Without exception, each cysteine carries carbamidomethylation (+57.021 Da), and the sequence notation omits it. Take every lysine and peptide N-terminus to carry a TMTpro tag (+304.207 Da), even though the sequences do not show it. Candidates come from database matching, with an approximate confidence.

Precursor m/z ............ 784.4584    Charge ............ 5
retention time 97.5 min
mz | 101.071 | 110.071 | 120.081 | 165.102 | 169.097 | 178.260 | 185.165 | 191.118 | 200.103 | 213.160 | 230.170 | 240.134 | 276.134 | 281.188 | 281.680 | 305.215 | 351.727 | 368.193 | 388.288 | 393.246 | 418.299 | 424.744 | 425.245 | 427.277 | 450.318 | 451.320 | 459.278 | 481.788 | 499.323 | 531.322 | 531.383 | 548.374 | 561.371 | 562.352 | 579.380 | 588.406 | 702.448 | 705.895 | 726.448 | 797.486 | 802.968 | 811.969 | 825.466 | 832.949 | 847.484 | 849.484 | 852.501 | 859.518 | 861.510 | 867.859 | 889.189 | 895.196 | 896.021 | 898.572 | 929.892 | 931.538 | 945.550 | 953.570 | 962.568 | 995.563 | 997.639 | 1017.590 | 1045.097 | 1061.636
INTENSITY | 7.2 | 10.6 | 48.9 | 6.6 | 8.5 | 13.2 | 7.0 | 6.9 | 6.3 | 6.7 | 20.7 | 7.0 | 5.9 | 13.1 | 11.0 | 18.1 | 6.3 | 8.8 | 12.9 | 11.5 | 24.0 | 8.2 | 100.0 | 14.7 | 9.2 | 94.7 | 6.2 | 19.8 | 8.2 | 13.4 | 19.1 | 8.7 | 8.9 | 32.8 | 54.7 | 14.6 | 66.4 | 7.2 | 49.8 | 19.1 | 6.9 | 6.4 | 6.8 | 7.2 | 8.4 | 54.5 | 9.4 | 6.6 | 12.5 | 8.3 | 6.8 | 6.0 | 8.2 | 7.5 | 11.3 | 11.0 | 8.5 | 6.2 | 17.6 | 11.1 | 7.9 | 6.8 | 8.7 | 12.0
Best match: LLGNM(+15.99)IVIVLGHHLGKDFTPAAQAAFQK (99%)
Modified residues: oxidation on M5; Theoretical neutral mass: 3917.2535 Da; Precursor error: +0.5 ppm; Matched intensity: 62%; Cleavages seen: 15 of 27; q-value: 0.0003; Precursor neutral mass: 3917.256 Da; Order not shown by the fragments: I8-H13, L14-F18, P20-Q23
Fragment ions: 451.320 -> y1, 579.380 -> y2, 726.448 -> y3, 797.486 -> y4, 418.299 -> b1, 531.383 -> b2, 588.406 -> b3, 702.448 -> b4, 849.484 -> b5, 962.568 -> b6, 1061.636 -> b7, 859.518 -> b13^2, 861.510 -> b18^3, 895.196 -> b19^3, 1017.590 -> b23^3, 561.371 -> y2-H2O, 562.352 -> y2-NH3, 281.680 -> y2-NH3^2, 898.572 -> b6-CH4SO, 945.550 -> b6-NH3, 997.639 -> b7-CH4SO, 169.097 -> internal PA, 185.165 -> internal IV-CO, 200.103 -> internal AQ, 213.160 -> internal IV, 240.134 -> internal PAA, 276.134 -> internal FQ, 368.193 -> internal PAAQ, 101.071 -> imm(Q), 110.071 -> imm(H), 120.081 -> imm(F), 305.215 -> tag ion

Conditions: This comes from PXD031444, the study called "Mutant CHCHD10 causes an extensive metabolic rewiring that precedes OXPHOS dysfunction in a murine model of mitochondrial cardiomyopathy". The origin of the sample is Mus musculus. Conditions of this sample: material: heart. The protein sample was treated with trypsin for digestion. Instrument and fragmentation method: Orbitrap Fusion Lumos, HCD.